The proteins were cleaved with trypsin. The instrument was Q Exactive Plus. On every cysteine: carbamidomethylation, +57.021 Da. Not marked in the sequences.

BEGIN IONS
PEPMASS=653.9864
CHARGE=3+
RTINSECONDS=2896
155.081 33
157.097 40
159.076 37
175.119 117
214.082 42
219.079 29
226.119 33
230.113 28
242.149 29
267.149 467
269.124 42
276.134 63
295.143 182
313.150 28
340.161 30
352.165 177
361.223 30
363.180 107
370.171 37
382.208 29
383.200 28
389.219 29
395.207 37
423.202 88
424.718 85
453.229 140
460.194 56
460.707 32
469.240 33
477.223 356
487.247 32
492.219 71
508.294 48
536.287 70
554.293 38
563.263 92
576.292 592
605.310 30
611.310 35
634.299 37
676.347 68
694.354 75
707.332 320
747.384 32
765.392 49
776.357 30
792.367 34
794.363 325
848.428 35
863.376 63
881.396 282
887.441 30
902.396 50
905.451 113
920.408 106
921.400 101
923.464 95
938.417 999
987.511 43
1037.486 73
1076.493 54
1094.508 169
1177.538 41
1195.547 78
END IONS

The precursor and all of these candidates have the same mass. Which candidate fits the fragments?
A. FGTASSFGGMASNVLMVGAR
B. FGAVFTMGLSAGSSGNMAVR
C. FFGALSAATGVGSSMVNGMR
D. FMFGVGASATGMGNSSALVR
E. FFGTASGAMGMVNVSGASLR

Candidate C. b and y ions with a match: 2 for A, 2 for B, 18 for C, 1 for D and 4 for E.

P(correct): 0.99
Identified fragments: 175.119 = y1, 363.180 = y3, 477.223 = y4, 576.292 = y5, 707.332 = y6, 794.363 = y7, 881.396 = y8, 938.417 = y9, 1037.486 = y10, 1094.508 = y11, 1195.547 = y12, 295.143 = b2, 352.165 = b3, 423.202 = b4, 536.287 = b5, 694.354 = b7, 765.392 = b8, 923.464 = b10, 460.194 = y4-NH3, 776.357 = y7-H2O, 920.408 = y9-H2O, 460.707 = y9-H2O²⁺, 1076.493 = y11-H2O, 1177.538 = y12-H2O, 605.310 = b6-H2O, 676.347 = b7-H2O, 747.384 = b8-H2O, 848.428 = b9-H2O, 905.451 = b10-H2O, 267.149 = a2, 395.207 = a4, 508.294 = a5, 157.097 = int GV, 159.076 = int SA, 219.079 = int SM, 230.113 = int SAA, 242.149 = int GAL, 276.134 = int FGA, 389.219 = int FGAL